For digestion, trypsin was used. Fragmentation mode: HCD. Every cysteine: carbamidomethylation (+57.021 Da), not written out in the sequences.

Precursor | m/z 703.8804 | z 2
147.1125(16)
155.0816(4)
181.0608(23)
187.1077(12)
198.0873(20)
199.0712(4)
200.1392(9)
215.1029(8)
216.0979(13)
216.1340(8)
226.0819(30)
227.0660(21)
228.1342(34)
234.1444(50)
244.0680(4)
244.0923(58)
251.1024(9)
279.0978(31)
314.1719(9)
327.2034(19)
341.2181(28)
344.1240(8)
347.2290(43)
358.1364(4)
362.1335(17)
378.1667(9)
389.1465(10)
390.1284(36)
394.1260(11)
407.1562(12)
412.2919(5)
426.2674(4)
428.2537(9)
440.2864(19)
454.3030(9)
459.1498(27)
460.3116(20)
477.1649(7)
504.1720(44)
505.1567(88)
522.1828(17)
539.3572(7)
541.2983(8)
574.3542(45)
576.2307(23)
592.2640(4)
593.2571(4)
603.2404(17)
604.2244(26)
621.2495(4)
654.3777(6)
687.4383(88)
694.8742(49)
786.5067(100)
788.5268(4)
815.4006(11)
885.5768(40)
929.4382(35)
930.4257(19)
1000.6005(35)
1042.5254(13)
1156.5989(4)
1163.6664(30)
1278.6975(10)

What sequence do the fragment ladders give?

The 2+ precursor at m/z 703.8804 corresponds to a neutral mass of 1405.746 Da.

y series, C-terminal residue first, counted from water plus a proton (19.018):
y1 147.1125: +128.0947 = K
y2 234.1444: +87.0319 = S
y3 347.2290: +113.0846 = L/I
y4 460.3116: +113.0826 = L/I
y5 574.3542: +114.0426 = N
y6 687.4383: +113.0841 = L/I
y7 786.5067: +99.0684 = V
y8 885.5768: +99.0701 = V
y9 1000.6005: +115.0237 = D
y10 1163.6664: +163.0659 = Y
y11 1278.6975: +115.0311 = D
Interval from the last y ion to the full peptide (MH+): 128.06 = Q

Reading the b ions from the N-terminus, with a proton (1.007) as the start:
b2 244.0923: +243.0850 = a gap that fits D + Q, or E + N, or G + W (order open)
b3 407.1562: +163.0639 = Y
b4 522.1828: +115.0266 = D
b5 621.2495: +99.0667 = V

The match is QDYDVVLNILSK (calculated mass 1405.745 Da). The ladders do not distinguish L from I.

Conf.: 99%
What each peak is: {"y1": 147.1125, "y2": 234.1444, "y3": 347.2290, "y4": 460.3116, "y5": 574.3542, "y6": 687.4383, "y7": 786.5067, "y8": 885.5768, "y9": 1000.6005, "y10": 1163.6664, "y11": 1278.6975, "b2": 244.0923, "b3": 407.1562, "b4": 522.1828, "b5": 621.2495, "y2-H2O": 216.1340, "b2-H2O": 226.0819, "b2-NH3": 227.0660, "b3-H2O": 389.1465, "b3-NH3": 390.1284, "b4-H2O": 504.1720, "b4-NH3": 505.1567, "b5-H2O": 603.2404, "b5-NH3": 604.2244, "b8-H2O": 929.4382, "b8-NH3": 930.4257, "b9-H2O": 1042.5254, "a2": 216.0979, "a5": 593.2571, "precursor-H2O++": 694.8742, "internal DV-CO": 187.1077, "internal LN-CO": 200.1392, "internal DV": 215.1029, "internal LN": 228.1342, "internal DY-CO": 251.1024, "internal DY": 279.0978, "internal DVV": 314.1719, "internal VLN": 327.2034, "internal LNI": 341.2181, "internal YDV": 378.1667, "internal DYD": 394.1260, "internal VVLN": 426.2674, "internal VLNI": 440.2864, "internal LNIL": 454.3030}